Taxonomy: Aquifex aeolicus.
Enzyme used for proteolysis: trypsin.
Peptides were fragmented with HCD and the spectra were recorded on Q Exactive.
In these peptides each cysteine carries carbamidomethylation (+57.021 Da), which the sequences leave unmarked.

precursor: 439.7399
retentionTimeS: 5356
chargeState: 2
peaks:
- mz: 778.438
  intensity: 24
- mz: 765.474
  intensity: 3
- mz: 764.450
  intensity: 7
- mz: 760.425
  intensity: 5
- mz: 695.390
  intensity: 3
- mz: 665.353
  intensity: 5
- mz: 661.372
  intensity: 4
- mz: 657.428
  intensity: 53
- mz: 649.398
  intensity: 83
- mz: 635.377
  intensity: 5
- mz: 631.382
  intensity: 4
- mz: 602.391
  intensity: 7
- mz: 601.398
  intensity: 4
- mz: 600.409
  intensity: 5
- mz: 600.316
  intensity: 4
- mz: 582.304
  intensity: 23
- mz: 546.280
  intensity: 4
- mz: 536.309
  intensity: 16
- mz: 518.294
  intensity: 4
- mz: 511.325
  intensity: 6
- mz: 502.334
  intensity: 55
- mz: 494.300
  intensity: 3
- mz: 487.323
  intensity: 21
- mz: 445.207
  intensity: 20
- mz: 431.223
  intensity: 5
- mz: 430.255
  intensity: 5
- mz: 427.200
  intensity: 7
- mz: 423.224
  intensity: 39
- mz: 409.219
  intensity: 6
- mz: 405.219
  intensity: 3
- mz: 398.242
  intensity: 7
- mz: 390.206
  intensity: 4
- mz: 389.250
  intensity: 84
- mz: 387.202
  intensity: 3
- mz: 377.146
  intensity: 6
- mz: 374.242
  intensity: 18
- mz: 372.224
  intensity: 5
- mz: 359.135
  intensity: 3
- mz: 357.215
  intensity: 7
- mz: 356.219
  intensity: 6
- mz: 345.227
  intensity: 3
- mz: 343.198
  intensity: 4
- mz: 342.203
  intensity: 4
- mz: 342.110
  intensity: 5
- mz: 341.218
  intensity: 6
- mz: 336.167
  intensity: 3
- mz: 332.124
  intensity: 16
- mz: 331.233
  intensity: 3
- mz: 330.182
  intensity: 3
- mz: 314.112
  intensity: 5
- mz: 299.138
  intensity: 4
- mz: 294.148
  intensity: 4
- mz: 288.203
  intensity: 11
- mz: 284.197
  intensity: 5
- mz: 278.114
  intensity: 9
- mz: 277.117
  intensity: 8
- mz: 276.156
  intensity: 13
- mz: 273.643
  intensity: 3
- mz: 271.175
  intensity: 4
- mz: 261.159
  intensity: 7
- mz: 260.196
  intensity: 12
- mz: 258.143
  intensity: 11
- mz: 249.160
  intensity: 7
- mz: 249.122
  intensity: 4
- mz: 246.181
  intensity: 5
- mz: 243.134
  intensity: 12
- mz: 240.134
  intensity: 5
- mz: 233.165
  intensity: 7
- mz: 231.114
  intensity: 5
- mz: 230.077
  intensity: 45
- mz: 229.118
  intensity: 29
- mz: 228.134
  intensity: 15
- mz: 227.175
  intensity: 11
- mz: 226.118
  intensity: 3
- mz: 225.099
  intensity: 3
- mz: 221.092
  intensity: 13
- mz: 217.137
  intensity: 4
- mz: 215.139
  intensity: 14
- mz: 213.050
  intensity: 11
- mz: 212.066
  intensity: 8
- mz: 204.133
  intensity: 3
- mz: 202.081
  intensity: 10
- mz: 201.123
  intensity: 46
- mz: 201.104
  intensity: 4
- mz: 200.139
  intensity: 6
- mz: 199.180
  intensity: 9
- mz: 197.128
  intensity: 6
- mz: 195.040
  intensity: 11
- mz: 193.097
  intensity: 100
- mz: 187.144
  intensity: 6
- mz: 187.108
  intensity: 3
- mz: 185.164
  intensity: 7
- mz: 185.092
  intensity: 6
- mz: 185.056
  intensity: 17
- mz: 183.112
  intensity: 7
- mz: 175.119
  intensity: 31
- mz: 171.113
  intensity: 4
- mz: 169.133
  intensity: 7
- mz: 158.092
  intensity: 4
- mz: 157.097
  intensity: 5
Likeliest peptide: DNFITLR
Confidence in the match: 98%
Modifications: none
Formula: C39H63N11O12
Calculated monoisotopic mass: 877.4658 Da
Precursor error: -0.6 ppm
Matched intensity: 30%
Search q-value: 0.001
Protein: Flavin-dependent thymidylate synthase (thyX, O66883)
Residues: 280-286
Protein's organism: Aquifex aeolicus
Peptide ends: one end was not made by the enzyme
Interpreted peaks: [(158.092, "y1-NH3+"), (175.119, "y1+"), (202.081, "a2+"), (212.066, "b2-H2O+"), (213.050, "b2-NH3+"), (230.077, "b2+"), (271.175, "y2-NH3+"), (288.203, "y2+"), (359.135, "b3-H2O+"), (372.224, "y3-NH3+"), (377.146, "b3+"), (389.250, "y3+"), (431.223, "precursor-NH3++"), (502.334, "y4+"), (649.398, "y5+")]